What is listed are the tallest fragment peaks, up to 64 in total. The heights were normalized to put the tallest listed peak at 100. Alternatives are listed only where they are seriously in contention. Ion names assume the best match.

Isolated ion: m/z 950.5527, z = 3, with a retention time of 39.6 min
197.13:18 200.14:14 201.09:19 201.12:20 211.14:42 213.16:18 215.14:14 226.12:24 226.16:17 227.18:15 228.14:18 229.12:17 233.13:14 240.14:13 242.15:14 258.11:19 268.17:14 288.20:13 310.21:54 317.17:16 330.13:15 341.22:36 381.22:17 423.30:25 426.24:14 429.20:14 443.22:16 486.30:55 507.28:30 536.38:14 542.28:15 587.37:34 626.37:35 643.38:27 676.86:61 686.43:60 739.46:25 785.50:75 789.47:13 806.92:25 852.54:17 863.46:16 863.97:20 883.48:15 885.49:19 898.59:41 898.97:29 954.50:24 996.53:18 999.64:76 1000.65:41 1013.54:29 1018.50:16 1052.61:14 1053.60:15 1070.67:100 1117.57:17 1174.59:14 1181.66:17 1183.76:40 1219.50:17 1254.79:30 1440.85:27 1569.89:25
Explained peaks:
288.20,y2
587.37,y4
686.43,y5
785.50,y6
898.59,y7
999.64,y8
1070.67,y9
1183.76,y10
1254.79,y11
1440.85,y13
1569.89,y14
317.17,b3
626.37,b6
739.46,b7
852.54,b8
1052.61,b10
1181.66,b11
258.11,int(GEA)
310.21,int(PLV)
330.13,int(AEE)
423.30,int(PLVI)
429.20,int(AEEV)
443.22,int(IAEE)
536.38,int(PLVII)
Sequences that fit: {"MGKPLVIIAEEVEGEALATLVVNK[Carbamidomethyl]LR": 0.70, "none of these": 0.30}
Precursor neutral mass: 2848.636 Da

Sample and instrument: The sample was obtained from Nitrospira moscoviensis. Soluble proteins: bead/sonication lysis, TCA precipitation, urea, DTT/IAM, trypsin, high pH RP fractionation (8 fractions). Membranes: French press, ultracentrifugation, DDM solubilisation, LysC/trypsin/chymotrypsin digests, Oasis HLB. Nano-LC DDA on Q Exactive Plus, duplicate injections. The digest was prepared with trypsin.